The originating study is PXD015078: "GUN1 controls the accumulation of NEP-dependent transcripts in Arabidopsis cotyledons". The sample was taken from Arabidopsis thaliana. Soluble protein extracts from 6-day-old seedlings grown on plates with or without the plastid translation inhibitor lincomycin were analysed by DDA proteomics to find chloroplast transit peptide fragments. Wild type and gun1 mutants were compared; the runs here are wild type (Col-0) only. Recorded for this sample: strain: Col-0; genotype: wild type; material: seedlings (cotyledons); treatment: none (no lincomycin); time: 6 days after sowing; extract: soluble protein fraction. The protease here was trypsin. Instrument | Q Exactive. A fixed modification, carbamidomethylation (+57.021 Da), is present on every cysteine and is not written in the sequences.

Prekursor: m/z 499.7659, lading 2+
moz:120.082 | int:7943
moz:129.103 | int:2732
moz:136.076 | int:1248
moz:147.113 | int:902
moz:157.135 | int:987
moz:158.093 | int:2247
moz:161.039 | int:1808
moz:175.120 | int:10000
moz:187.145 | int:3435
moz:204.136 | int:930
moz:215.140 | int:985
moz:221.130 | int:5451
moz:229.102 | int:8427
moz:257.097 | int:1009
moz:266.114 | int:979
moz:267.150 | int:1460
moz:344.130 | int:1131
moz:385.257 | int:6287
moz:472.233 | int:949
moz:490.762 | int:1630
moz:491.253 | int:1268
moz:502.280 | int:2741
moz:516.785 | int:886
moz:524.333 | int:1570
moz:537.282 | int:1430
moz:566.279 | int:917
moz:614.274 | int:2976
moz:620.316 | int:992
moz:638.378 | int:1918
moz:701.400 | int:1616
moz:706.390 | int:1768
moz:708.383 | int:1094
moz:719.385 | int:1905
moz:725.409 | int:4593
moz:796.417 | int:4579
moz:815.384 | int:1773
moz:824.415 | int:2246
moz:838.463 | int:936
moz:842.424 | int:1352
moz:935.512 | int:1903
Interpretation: unidentified